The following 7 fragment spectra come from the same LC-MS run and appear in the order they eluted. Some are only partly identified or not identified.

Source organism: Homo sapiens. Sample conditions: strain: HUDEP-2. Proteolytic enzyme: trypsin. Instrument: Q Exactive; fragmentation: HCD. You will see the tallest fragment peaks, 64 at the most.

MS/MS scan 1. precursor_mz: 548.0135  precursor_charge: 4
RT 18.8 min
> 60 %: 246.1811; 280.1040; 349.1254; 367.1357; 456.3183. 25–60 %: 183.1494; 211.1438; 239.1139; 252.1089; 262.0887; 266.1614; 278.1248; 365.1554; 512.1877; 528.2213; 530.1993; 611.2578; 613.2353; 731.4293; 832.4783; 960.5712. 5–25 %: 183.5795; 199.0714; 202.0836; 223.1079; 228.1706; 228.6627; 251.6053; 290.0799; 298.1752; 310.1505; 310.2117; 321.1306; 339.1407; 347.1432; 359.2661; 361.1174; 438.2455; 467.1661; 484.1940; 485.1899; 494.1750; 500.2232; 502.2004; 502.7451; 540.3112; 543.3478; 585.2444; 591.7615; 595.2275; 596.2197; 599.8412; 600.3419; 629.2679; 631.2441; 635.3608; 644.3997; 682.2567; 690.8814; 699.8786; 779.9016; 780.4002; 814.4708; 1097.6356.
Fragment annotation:
| m/z | ion |
|---|---|
| 246.1811 | y2 |
| 359.2661 | y3 |
| 456.3183 | y4 |
| 228.6627 | y4^2+ |
| 543.3478 | y5 |
| 644.3997 | y6 |
| 731.4293 | y7 |
| 832.4783 | y8 |
| 960.5712 | y9 |
| 1097.6356 | y10 |
| 599.8412 | y11^2+ |
| 635.3608 | y12^2+ |
| 699.8786 | y13^2+ |
| 779.9016 | y14^2+ |
| 280.1040 | b2 |
| 367.1357 | b3 |
| 530.1993 | b4 |
| 631.2441 | b5 |
| 228.1706 | y2-H2O |
| 814.4708 | y8-H2O |
| 540.3112 | y10-H2O^2+ |
| 690.8814 | y13-H2O^2+ |
| 349.1254 | b3-H2O |
| 512.1877 | b4-H2O |
| 613.2353 | b5-H2O |
| 252.1089 | a2 |
| 339.1407 | a3 |
| 502.2004 | a4 |
| 183.1494 | internal PI-CO |
| 202.0836 | internal NS |
| 211.1438 | internal PI |
| 239.1139 | internal TH |
| 266.1614 | internal HK |
| 290.0799 | internal C[+57.0215]E |
| 298.1752 | internal SPI |
| 310.1505 | internal ATH |
| 310.2117 | internal PIV |
| 361.1174 | internal C[+57.0215]EA |
| 438.2455 | internal ATHK |
| 600.3419 | y11^2+ isotope |
| 780.4002 | y14^2+ isotope |
Proposed sequence: [+27.9949]-HNSYTC[+57.0215]EATHKTSTSPIVK
Estimated probability: 85%
Precursor mass error: +1.4 ppm
Explained intensity: 75%
Bond coverage: 16 of 18
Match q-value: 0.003
Residues the ladder does not order: H1-N2, V18-K19

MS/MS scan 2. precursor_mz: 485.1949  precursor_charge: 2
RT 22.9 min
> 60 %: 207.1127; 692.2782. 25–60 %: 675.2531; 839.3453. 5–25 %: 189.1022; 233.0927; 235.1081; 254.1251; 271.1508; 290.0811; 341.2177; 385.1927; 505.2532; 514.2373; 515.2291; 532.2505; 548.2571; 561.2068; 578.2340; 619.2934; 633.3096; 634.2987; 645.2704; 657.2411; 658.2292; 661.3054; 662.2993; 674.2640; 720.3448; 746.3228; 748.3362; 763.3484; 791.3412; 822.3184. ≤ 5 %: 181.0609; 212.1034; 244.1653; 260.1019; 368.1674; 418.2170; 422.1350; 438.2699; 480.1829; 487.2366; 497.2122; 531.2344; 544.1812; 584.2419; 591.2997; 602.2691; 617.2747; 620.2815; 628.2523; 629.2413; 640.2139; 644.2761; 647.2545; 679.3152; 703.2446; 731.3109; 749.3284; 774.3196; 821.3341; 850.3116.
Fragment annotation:
| m/z | ion |
|---|---|
| 422.1350 | y3 |
| 578.2340 | y4 |
| 692.2782 | y5 |
| 839.3453 | y6 |
| 548.2571 | b4 |
| 662.2993 | b5 |
| 791.3412 | b6 |
| 290.0811 | y2-H2O |
| 561.2068 | y4-NH3 |
| 674.2640 | y5-H2O |
| 675.2531 | y5-NH3 |
| 821.3341 | y6-H2O |
| 822.3184 | y6-NH3 |
| 260.1019 | b2-H2O |
| 531.2344 | b4-NH3 |
| 645.2704 | b5-NH3 |
| 774.3196 | b6-NH3 |
| 763.3484 | a6 |
| 271.1508 | internal NR |
| 385.1927 | internal NRN |
| 418.2170 | internal FNR |
| 514.2373 | internal NRNE |
Proposed sequence: [+43.0058]-SFNRNEC[+57.0215]
Estimated probability: 90%
Precursor mass error: -1.8 ppm
Explained intensity: 52%
Bond coverage: 6 of 6
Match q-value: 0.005
Residues the ladder does not order: none

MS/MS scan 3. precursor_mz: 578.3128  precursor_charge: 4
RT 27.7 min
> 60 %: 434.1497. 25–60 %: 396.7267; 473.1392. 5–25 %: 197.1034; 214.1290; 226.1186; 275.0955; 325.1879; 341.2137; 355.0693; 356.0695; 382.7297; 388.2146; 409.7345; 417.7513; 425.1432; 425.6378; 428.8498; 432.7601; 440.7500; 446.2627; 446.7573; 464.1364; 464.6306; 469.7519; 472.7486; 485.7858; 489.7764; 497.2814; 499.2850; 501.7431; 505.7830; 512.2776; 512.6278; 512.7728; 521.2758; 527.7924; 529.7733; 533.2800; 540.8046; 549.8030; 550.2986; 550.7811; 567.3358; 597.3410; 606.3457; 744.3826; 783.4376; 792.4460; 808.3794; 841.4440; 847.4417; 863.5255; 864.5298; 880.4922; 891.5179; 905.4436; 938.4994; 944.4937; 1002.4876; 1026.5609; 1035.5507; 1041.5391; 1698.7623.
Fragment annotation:
| m/z | ion |
|---|---|
| 808.3794 | y6 |
| 905.4436 | y7 |
| 1002.4876 | y8 |
| 501.7431 | y8^2+ |
| 214.1290 | b2 |
| 417.7513 | b8^2+ |
| 499.2850 | b9^2+ |
| 549.8030 | b10^2+ |
| 606.3457 | b11^2+ |
| 744.3826 | y6-CH4SO |
| 469.7519 | y8-CH4SO^2+ |
| 197.1034 | b2-NH3 |
| 540.8046 | b10-H2O^2+ |
| 597.3410 | b11-H2O^2+ |
Proposed sequence: GRPKAPQVYTIPPPK[+58.0055]EQM[+15.9949]AK
Estimated probability: 15%
Alternatives: GRPKAPQVYTIPPPKEQM[+15.9949]AK[+58.0055] (confidence 10%); GRPK[+58.0055]APQVYTIPPPKEQM[+15.9949]AK (confidence 5%)
Localization is not certain.

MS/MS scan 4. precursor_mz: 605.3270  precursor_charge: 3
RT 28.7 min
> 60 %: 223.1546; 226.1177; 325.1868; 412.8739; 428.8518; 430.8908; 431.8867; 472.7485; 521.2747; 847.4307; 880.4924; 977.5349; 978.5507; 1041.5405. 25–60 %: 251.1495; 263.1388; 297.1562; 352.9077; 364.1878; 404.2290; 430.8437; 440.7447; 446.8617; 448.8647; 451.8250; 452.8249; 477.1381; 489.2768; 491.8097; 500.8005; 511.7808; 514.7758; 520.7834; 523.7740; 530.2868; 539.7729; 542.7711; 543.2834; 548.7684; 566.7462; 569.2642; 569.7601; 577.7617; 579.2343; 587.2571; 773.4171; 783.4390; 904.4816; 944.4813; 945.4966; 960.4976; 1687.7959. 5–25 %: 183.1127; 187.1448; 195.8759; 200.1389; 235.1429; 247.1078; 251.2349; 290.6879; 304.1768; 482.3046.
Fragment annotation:
| m/z | ion |
|---|---|
| 847.4307 | y7 |
| 944.4813 | y8 |
| 472.7485 | y8^2+ |
| 1041.5405 | y9 |
| 521.2747 | y9^2+ |
| 297.1562 | b3 |
| 773.4171 | b7 |
| 200.1389 | y2-H2O |
| 783.4390 | y7-CH4SO |
| 880.4924 | y8-CH4SO |
| 440.7447 | y8-CH4SO^2+ |
| 489.2768 | y9-CH4SO^2+ |
Proposed sequence: APQVYTIPPPKEQM[+15.9949]AK
Estimated probability: 40%

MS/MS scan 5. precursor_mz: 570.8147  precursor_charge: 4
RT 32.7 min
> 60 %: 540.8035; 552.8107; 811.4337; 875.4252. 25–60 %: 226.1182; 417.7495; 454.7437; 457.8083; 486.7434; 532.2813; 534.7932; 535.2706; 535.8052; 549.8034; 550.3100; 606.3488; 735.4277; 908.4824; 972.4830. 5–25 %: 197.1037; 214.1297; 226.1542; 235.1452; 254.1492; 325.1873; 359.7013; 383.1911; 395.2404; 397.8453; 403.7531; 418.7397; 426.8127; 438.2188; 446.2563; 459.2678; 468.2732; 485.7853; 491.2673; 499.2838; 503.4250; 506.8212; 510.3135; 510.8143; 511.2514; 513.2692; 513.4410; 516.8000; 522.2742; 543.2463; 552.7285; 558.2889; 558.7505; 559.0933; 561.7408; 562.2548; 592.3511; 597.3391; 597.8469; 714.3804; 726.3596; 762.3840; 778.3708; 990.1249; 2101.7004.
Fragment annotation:
| m/z | ion |
|---|---|
| 778.3708 | y6 |
| 875.4252 | y7 |
| 438.2188 | y7^2+ |
| 972.4830 | y8 |
| 486.7434 | y8^2+ |
| 535.2706 | y9^2+ |
| 214.1297 | b2 |
| 510.3135 | b5 |
| 735.4277 | b7 |
| 417.7495 | b8^2+ |
| 499.2838 | b9^2+ |
| 549.8034 | b10^2+ |
| 606.3488 | b11^2+ |
| 558.2889 | y5-CH4SO |
| 714.3804 | y6-CH4SO |
| 811.4337 | y7-CH4SO |
| 908.4824 | y8-CH4SO |
| 454.7437 | y8-CH4SO^2+ |
| 197.1037 | b2-NH3 |
| 359.7013 | b7-NH3^2+ |
| 540.8035 | b10-H2O^2+ |
| 597.3391 | b11-H2O^2+ |
| 325.1873 | internal PQV |
| 383.1911 | internal PK[+27.9949]E |
| 511.2514 | internal PK[+27.9949]EQ |
| 550.3100 | b10^2+ isotope |
Proposed sequence: GRPKAPQVYTIPPPK[+27.9949]EQM[+15.9949]AK
Estimated probability: 60%
Alternatives: GRPKAPQVYTIPPPKEQM[+15.9949]AK[+27.9949] (confidence 25%)
Localization is not certain.

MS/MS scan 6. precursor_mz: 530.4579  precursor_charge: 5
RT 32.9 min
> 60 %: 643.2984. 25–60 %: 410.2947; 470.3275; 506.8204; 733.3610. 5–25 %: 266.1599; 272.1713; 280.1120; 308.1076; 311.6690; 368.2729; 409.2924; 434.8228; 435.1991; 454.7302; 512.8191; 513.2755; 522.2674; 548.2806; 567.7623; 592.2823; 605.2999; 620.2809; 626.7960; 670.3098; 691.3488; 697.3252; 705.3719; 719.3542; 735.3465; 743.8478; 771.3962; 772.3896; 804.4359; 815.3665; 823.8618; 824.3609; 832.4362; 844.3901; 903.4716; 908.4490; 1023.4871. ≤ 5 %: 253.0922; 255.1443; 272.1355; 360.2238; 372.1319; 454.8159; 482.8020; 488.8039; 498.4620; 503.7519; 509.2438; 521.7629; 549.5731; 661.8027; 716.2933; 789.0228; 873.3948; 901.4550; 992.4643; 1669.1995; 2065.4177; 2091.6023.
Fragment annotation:
| m/z | ion |
|---|---|
| 272.1713 | y2 |
| 643.2984 | y5 |
| 771.3962 | y6 |
| 908.4490 | y7 |
| 454.7302 | y7^2+ |
| 1023.4871 | y8 |
| 626.7960 | y10^2+ |
| 670.3098 | y11^2+ |
| 743.8478 | y12^2+ |
| 823.8618 | y13^2+ |
| 549.5731 | y13^3+ |
| 873.3948 | y14^2+ |
| 789.0228 | y19^3+ |
| 903.4716 | b8 |
| 255.1443 | y2-NH3 |
| 567.7623 | y9-NH3^2+ |
| 661.8027 | y11-NH3^2+ |
| 372.1319 | internal PC[+57.0215]N |
| 435.1991 | internal YRN[+0.9840] |
| 509.2438 | internal QDHK |
| 548.2806 | internal LYRN[+0.9840] |
| 824.3609 | y13^2+ isotope |
Proposed sequence: AVLYRN[+0.9840]GQVC[+57.0215]FSTQDHKPC[+57.0215]NPR
Estimated probability: 80%
Alternatives: AVLYRNGQVC[+57.0215]FSTQDHKPC[+57.0215]NPR isolated at M+1 (confidence 5%)
Either deamidation, or the instrument picked a heavier isotope.
Protein: Protein phosphatase 1B (PPM1B, O75688)
Location: 154-175

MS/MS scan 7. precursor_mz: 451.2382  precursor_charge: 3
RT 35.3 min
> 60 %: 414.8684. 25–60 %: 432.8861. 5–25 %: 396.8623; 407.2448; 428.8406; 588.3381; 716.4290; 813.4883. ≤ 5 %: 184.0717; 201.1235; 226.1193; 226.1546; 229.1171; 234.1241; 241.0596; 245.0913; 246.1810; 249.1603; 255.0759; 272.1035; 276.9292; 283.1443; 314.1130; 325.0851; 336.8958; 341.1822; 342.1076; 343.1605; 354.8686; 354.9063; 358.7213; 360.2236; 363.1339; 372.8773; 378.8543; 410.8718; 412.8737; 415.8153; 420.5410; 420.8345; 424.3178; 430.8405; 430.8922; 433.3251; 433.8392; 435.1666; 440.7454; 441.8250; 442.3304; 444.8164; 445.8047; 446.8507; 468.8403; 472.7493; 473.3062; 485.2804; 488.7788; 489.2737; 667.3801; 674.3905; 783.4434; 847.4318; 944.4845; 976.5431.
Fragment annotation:
| m/z | ion |
|---|---|
| 246.1810 | y2 |
| 360.2236 | y3 |
| 473.3062 | y4 |
| 588.3381 | y5 |
| 716.4290 | y6 |
| 358.7213 | y6^2+ |
| 813.4883 | y7 |
| 407.2448 | y7^2+ |
| 976.5431 | y8 |
| 488.7788 | y8^2+ |
Proposed sequence: NNFYPKDINVK
Estimated probability: 90%
Precursor mass error: -0.3 ppm
Explained intensity: 14%
Bond coverage: 7 of 10
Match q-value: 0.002
Residues the ladder does not order: N1-F3, V10-K11